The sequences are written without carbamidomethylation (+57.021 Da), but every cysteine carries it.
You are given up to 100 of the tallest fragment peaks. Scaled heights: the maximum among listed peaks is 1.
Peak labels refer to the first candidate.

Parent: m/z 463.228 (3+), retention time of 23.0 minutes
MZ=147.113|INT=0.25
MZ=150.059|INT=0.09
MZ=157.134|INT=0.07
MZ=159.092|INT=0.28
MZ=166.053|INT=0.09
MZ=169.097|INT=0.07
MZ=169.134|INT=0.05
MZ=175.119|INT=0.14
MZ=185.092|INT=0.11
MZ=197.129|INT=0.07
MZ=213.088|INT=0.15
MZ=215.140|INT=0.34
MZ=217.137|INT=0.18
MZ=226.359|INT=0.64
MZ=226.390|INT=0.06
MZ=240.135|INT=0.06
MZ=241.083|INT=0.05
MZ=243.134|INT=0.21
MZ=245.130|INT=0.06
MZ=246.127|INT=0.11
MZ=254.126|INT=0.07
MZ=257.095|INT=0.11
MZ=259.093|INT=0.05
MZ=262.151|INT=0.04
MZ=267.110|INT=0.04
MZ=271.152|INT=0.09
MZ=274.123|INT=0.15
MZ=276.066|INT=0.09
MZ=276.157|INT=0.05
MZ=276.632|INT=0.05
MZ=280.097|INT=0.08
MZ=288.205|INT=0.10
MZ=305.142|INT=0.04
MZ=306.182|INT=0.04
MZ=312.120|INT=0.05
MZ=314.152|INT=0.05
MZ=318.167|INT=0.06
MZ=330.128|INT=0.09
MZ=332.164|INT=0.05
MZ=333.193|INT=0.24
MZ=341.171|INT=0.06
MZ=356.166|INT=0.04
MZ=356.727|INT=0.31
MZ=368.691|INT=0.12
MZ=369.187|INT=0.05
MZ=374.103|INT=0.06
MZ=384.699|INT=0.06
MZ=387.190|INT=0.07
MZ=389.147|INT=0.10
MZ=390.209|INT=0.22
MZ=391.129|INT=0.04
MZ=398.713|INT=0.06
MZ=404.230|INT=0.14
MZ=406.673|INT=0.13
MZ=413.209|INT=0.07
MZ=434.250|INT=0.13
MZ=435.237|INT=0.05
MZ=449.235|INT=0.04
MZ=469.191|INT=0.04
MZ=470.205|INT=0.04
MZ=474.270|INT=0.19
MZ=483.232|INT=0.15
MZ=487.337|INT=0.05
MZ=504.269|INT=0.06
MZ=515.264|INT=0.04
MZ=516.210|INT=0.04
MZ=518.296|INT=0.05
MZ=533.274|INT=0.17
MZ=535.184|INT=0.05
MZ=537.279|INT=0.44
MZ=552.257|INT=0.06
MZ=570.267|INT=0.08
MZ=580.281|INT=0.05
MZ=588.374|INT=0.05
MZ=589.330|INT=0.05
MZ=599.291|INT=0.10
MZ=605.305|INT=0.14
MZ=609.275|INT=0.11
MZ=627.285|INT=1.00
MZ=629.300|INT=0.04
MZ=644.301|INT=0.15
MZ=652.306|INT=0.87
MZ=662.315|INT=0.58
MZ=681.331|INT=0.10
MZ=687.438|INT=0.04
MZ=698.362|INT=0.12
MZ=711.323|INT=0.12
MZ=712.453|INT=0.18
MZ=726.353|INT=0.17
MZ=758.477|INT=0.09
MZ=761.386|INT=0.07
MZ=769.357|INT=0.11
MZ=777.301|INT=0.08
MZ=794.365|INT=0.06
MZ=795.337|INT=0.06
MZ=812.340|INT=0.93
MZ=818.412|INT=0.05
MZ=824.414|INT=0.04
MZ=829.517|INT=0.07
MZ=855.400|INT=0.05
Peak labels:
147.113  y(1)
159.092  W immonium
254.126  b(2)-NH3
271.152  b(2)
276.632  b(5)-H2O 2+
305.142  b(6)-H2O 2+
312.120  int. EEA-H2O
330.128  int. EEA
333.193  y(2)
369.187  int. RPD
404.230  y(3)
483.232  b(4)
515.264  y(4)-H2O
516.210  int. EEAW
533.274  y(4)
552.257  b(5)-H2O
570.267  b(5)
599.291  a(6)
609.275  b(6)-H2O
627.285  b(6)
644.301  y(5)-H2O
662.315  y(5)
698.362  a(7)
726.353  b(7)
761.386  y(6)
818.412  y(7)
855.400  b(8)
Proposed peptide: NRPDSGVEEAWK (90%)
Mods: none; Monoisotopic mass: 1386.6528 Da; Share of listed intensity explained: 32%; Cleavages seen: 9 of 11; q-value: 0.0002; Protein match: Periplakin (PPL, O60437); Location: 883-894; Species: Homo sapiens; Measured neutral mass: 1386.662 Da; Stretches of unproven order: N1-R2, P3-D4
Probably co-isolated: ICDFGASR, charge 2, m/z 463.21; its peaks: y(1) 175.119, y(2) 262.151, b(2) 274.123, b(3) 389.147, y(4) 390.209, y(5) 537.279, y(6) 652.306, y(7) 812.340

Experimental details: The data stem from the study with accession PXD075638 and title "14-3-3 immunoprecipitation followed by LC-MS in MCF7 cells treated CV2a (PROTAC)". Organism of origin: Homo sapiens. Sample conditions: strain: MCF7; material: cells; extract: pan-14-3-3 immunoprecipitation. The enzyme used for digestion was trypsin. The fragmentation method was HCD, and the measurements were made on Orbitrap Exploris 480.